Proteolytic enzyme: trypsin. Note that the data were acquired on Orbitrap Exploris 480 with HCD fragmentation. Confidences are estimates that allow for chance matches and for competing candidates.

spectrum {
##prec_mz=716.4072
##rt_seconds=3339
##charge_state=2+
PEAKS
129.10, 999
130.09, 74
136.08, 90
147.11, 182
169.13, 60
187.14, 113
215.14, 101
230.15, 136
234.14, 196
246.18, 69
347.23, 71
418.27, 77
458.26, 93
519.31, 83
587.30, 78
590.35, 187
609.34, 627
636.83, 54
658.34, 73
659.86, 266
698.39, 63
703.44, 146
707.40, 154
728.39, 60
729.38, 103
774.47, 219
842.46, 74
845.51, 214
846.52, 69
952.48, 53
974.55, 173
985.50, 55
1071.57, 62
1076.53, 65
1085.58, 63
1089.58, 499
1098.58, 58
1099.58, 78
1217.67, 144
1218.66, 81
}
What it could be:
1) LTKDEAAIATALSK	very high
PTMs: none
Theoretical neutral mass: 1430.7981 Da
Precursor mass error: +1.2 ppm
Share of listed intensity explained: 86%
Cleavages seen: 13 of 13
Neutral mass: 1430.800 Da
Order not shown by the fragments: none
Labelled peaks:
ion	m/z
y(1)-H2O	129.10
y(1)-NH3	130.09
y(1)	147.11
a(2)	187.14
b(2)	215.14
int(TK)	230.15
y(2)	234.14
y(3)	347.23
y(4)	418.27
b(4)	458.26
y(5)	519.31
b(5)	587.30
y(6)	590.35
y(12)^2+	609.34
b(6)	658.34
y(13)^2+	659.86
y(7)	703.44
precursor-H2O^2+	707.40
b(7)	729.38
y(8)	774.47
b(8)	842.46
y(9)	845.51
y(10)	974.55
y(11)-H2O	1071.57
b(11)	1085.58
y(11)	1089.58
y(12)	1217.67